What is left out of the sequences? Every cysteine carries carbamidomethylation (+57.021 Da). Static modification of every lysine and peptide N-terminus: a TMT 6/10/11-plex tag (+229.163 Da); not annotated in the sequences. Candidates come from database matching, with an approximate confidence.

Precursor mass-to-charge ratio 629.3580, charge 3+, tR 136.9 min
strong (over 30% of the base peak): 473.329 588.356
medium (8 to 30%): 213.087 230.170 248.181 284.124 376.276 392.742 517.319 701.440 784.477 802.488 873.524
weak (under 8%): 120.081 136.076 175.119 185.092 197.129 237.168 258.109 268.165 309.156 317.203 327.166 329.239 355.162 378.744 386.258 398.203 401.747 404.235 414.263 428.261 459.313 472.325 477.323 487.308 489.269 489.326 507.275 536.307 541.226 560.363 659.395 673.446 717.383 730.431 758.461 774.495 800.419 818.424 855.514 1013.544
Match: SSIALTAPDAAADPK
Estimated confidence: 99%
Could also be: none close
Mods: only the fixed ones | Molecular formula: C77[13C]8H142N18[15N]2O27 | Calculated monoisotopic mass: 1885.0562 Da | Mass error: -2.2 ppm | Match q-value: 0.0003 | From protein: AT-rich interactive domain-containing protein 1B (ARID1B, Q8NFD5) | Neutral mass: 1885.052 Da | Stretches of unproven order: P8-A10, A12-D13
What each peak is: 185.092 -> int(PD-28); 213.087 -> int(PD); 230.170 -> tag ion; 237.168 -> y2(2+); 258.109 -> int(DAA); 284.124 -> int(APD); 317.203 -> b1; 355.162 -> int(APDA); 376.276 -> y1; 404.235 -> b2; 473.329 -> y2; 489.326 -> a3; 507.275 -> y8(2+); 517.319 -> b3; 541.226 -> int(PDAAAD); 560.363 -> a4; 588.356 -> b4; 659.395 -> y4; 673.446 -> a5; 701.440 -> b5; 730.431 -> y5; 774.495 -> a6; 784.477 -> b6-18; 802.488 -> b6; 855.514 -> b7-18; 873.524 -> b7; 1013.544 -> y8

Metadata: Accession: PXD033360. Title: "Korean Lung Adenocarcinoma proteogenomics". Sample: Homo sapiens. Cleavage enzyme: trypsin. Instrument and fragmentation method: Q Exactive, HCD.